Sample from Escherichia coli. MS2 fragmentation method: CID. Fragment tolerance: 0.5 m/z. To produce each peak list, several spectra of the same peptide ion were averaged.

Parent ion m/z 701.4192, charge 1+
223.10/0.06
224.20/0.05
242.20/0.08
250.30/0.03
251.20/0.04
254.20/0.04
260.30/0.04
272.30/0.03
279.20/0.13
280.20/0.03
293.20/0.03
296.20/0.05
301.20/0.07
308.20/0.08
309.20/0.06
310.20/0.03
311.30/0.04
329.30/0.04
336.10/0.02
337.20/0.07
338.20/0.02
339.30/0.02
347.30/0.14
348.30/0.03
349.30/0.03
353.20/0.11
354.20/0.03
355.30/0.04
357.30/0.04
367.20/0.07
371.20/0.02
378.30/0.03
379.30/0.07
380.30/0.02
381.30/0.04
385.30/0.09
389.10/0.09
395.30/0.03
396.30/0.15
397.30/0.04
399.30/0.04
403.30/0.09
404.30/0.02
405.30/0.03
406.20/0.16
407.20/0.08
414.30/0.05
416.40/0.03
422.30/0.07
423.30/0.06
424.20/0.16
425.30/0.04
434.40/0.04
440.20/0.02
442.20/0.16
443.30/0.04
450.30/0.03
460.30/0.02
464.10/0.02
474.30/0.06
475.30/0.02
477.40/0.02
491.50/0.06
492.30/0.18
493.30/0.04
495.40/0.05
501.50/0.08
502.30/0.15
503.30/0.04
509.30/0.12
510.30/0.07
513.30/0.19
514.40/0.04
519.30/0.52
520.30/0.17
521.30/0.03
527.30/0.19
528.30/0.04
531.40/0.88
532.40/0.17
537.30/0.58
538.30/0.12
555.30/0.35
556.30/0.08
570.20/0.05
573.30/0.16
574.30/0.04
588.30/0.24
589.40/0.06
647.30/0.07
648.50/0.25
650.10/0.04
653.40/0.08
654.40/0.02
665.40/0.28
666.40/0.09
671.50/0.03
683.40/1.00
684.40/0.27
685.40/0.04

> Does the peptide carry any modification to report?
Nope.

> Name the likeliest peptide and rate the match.
LGPSSLK [confident]

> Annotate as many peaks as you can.
683.40 → parent-H2O
531.40 → y5
537.30 → b6-H2O
555.30 → b6
588.30 → y6
513.30 → y5-H2O
527.30 → a6
532.40 → y5 isotope
442.20 → b5
424.20 → b5-H2O
347.30 → y3
538.30 → b6-H2O isotope
556.30 → b6 isotope
589.40 → y6 isotope
514.40 → y5-H2O isotope
443.30 → b5 isotope
425.30 → b5-H2O isotope

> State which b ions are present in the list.
b5 and b6.

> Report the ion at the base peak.
m/z 683.40 = parent-H2O; the whole peptide after loss of water.

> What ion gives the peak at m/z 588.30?
Identity of m/z 588.30: y6 - the last 6 residues (GPSSLK), charge 1+.

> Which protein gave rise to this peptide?
Cytochrome bd-I ubiquinol oxidase subunit 1 (cydA, P0ABJ9), residues 499 to 505.